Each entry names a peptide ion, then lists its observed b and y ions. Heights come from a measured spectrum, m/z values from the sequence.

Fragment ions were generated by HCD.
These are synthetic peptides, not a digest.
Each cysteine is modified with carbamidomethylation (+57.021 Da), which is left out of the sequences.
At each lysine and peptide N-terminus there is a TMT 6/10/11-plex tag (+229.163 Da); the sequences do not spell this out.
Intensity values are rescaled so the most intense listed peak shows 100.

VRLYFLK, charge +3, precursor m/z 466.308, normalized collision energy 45
mz 243.174; h 58.2; ann b2^2
mz 299.716; h 6.0; ann b3^2
mz 329.239; h 43.3; ann b1
mz 376.276; h 100.0; ann y1
mz 381.247; h 11.9; ann b4^2
mz 454.781; h 7.5; ann b5^2
mz 485.340; h 9.0; ann b2
mz 489.360; h 65.7; ann y2
mz 511.323; h 1.5; ann b6^2
mz 598.424; h 3.0; ann b3
mz 636.428; h 25.4; ann y3
mz 761.487; h 7.5; ann b4
mz 799.492; h 9.0; ann y4
mz 908.556; h 4.5; ann b5
mz 912.576; h 4.5; ann y5

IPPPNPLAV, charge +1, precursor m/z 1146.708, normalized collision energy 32
mz 343.254; h 18.0; ann b1
mz 399.260; h 11.0; ann y4
mz 440.307; h 7.0; ann b2
mz 513.303; h 1.0; ann y5
mz 610.356; h 11.0; ann y6
mz 707.409; h 55.0; ann y7
mz 748.456; h 3.0; ann b5
mz 804.461; h 100.0; ann y8
mz 1029.629; h 1.0; ann b8

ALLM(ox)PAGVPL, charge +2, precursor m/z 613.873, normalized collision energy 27
mz 229.155; h 100.0; ann y2
mz 527.375; h 3.0; ann b3
mz 674.411; h 22.0; ann b4
mz 771.464; h 1.0; ann b5
mz 842.501; h 2.0; ann b6
mz 899.522; h 13.0; ann b7
mz 998.591; h 42.0; ann b8

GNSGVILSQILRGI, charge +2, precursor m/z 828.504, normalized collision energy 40
mz 287.192; h 23.7; ann b1
mz 401.235; h 25.8; ann b2
mz 488.267; h 17.5; ann b3
mz 545.288; h 39.2; ann b4
mz 644.357; h 100.0; ann b5
mz 734.446; h 12.4; ann b12^2
mz 757.441; h 92.8; ann b6
mz 786.483; h 21.7; ann y7
mz 870.525; h 30.9; ann b7
mz 899.567; h 25.8; ann y8
mz 957.557; h 11.3; ann b8
mz 1012.651; h 13.4; ann y9
mz 1085.615; h 12.4; ann b9

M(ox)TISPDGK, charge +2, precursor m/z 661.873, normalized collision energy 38
mz 376.276; h 12.0; ann y1
mz 377.206; h 14.0; ann b1
mz 433.297; h 100.0; ann y2
mz 478.253; h 9.0; ann b2
mz 548.324; h 4.0; ann y3
mz 591.337; h 9.0; ann b3
mz 645.377; h 51.0; ann y4
mz 678.369; h 7.0; ann b4
mz 732.409; h 39.0; ann y5
mz 845.493; h 24.0; ann y6
mz 890.449; h 7.0; ann b6
mz 946.541; h 16.0; ann y7

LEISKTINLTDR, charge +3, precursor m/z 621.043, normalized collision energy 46
mz 175.119; h 100.0; ann y1
mz 290.146; h 7.0; ann y2
mz 343.254; h 28.0; ann b1
mz 391.194; h 7.0; ann y3
mz 472.297; h 56.0; ann b2
mz 504.278; h 7.0; ann y4
mz 515.339; h 17.0; ann b5^2
mz 565.863; h 25.0; ann b6^2
mz 585.381; h 18.0; ann b3
mz 618.321; h 10.0; ann y5
mz 622.405; h 7.0; ann b7^2
mz 638.875; h 3.0; ann y9^2
mz 672.413; h 12.0; ann b4
mz 679.426; h 15.0; ann b8^2
mz 695.417; h 3.0; ann y10^2
mz 731.405; h 6.0; ann y6
mz 759.938; h 3.0; ann y11^2
mz 832.452; h 10.0; ann y7
mz 1276.742; h 2.0; ann y9

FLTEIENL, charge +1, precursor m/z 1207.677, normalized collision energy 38
mz 246.145; h 1.0; ann y2
mz 377.239; h 100.0; ann b1
mz 490.323; h 55.0; ann b2
mz 591.370; h 44.0; ann b3
mz 720.413; h 80.0; ann b4
mz 833.497; h 16.0; ann b5
mz 962.540; h 10.0; ann b6
mz 1076.583; h 2.0; ann b7

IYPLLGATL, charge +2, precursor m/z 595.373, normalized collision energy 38
mz 132.102; h 8.0; ann y1
mz 233.150; h 31.0; ann y2
mz 343.254; h 24.0; ann b1
mz 506.318; h 73.0; ann b2
mz 603.370; h 8.0; ann b3
mz 716.454; h 100.0; ann b4
mz 829.539; h 21.0; ann b5
mz 886.560; h 36.0; ann b6
mz 957.597; h 10.0; ann b7